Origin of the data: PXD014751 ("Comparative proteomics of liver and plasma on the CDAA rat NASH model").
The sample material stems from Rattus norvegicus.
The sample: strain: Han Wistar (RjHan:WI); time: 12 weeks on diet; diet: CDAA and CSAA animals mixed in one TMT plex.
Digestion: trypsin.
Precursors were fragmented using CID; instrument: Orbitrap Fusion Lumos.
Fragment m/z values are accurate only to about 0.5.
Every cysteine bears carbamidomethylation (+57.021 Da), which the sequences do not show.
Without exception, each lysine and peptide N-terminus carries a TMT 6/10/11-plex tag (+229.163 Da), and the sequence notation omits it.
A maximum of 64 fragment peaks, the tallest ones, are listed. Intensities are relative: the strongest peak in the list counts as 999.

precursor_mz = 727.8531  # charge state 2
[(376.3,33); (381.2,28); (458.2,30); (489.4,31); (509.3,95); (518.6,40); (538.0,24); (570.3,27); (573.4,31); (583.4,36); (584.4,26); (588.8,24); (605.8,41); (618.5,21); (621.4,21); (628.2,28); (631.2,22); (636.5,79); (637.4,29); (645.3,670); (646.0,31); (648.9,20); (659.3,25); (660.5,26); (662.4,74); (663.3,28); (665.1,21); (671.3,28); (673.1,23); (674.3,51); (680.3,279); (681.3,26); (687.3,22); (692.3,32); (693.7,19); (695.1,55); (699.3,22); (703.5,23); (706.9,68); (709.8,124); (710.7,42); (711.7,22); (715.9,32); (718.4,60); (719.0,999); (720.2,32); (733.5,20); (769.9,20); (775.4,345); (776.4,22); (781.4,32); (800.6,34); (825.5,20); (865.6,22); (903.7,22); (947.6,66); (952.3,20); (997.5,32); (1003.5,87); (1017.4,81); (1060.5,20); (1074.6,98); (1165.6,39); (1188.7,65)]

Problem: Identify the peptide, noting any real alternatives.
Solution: DIDTTPMANTF
Confidence: 0.99
Close rivals: none in contention

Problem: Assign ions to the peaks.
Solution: 719.0 p-H2O(2+); 775.4 b5; 680.3 y6; 1074.6 b8; 1003.5 b7; 662.4 y6-H2O; 1188.7 b9; 674.3 b4; 997.5 y9; 781.4 y7; 573.4 b3; 458.2 b2; 381.2 y3; 681.3 y6 M+1; 776.4 b5 M+1

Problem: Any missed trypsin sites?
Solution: The peptide contains none.

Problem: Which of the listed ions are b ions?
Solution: b2, b3, b4, b5, b7, b8 and b9.

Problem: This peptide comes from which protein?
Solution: Cytochrome P450 2C55 (Cyp2c55, P33273), residues 466 to 476 (other genes whose proteins hold it: 2).